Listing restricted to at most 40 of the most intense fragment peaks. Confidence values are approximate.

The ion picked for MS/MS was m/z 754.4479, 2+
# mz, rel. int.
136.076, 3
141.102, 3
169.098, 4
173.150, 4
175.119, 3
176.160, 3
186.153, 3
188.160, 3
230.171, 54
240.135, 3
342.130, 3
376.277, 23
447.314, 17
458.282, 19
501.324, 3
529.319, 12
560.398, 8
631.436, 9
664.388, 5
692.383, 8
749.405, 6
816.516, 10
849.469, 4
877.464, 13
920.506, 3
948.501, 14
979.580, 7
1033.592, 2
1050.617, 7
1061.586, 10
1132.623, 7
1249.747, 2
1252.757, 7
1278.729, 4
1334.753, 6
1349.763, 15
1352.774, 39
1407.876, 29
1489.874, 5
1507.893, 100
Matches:
* [TMT6plex]-K[Succinyl]AYGQALAK[TMT6plex] [fairly confident, 90%]
PTMs: a TMT 6/10/11-plex tag on the N-terminus, succinylation on K1 and a TMT 6/10/11-plex tag on K9
Theoretical neutral mass: 1506.8812 Da
Matched intensity: 72%
Precursor neutral mass: 1506.881 Da
Residues the ladder does not order: none
Ions assigned:
136.076  Y immonium
230.171  tag ion
376.277  y1+
447.314  y2+
458.282  b1+
501.324  a2+
529.319  b2+
560.398  y3+
631.436  y4+
664.388  a3+
692.383  b3+
749.405  b4+
816.516  y6+
849.469  a5+
877.464  b5+
920.506  a6+
948.501  b6+
979.580  y7+
1033.592  y8-NH3+
1050.617  y8+
1061.586  b7+
1132.623  b8+
1507.893  parent+

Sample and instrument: Derived from Homo sapiens. Sample conditions: strain: iPSC line with NKX2-1 GFP and SFTPC tdTomato reporters; material: iPSC-derived alveolar epithelial type 2 cells; genotype: doxycycline-inducible KRAS G12D in AAVS1; extract: whole proteome; tmt mix: doxycycline vs vehicle. Proteins were subjected to digestion with trypsin. The peptides were measured on Q Exactive HF-X. Peaks come from MaxQuant's processed lists, in which most multiply charged fragments are given as 1+.